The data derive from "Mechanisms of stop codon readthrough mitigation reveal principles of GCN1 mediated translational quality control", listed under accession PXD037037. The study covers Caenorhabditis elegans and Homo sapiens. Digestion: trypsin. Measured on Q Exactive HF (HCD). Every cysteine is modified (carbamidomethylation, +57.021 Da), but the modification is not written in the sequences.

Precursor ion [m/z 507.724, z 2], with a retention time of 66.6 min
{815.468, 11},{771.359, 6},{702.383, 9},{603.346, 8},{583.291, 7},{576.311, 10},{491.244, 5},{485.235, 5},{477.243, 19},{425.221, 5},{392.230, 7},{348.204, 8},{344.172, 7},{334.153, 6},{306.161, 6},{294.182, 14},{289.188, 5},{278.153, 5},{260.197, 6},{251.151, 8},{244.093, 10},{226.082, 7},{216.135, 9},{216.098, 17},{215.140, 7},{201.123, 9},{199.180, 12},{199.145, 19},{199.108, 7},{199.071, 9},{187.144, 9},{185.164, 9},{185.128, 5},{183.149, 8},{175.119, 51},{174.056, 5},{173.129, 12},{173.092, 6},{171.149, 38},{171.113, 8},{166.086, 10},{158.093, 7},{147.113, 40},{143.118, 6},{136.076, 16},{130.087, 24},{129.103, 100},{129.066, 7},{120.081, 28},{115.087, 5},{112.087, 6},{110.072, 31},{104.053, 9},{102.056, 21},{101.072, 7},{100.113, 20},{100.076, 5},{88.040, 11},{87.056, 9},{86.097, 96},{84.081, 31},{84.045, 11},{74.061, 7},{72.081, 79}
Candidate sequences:
1. NEGMSAMFK (confident, 98%)
Modifications: none; Chemical formula: C42H67N11O14S2; Theoretical neutral mass: 1013.4310 Da; Explained intensity: 34%; Cleavages seen: 5 of 8; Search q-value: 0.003; Precursor neutral mass: 1013.433 Da
Ion assignments: Imm-E-H2O = 84.045 | Imm-K-NH3 = 84.081 | a1 = 87.056 | Imm-E = 102.056 | Imm-M = 104.053 | Imm-F = 120.081 | y1-H2O = 129.103 | y1-NH3 = 130.087 | y1 = 147.113 | a2 = 216.098 | b2-H2O = 226.082 | b2 = 244.093 | y2 = 294.182 | y3 = 425.221 | y5 = 583.291 | y7 = 771.359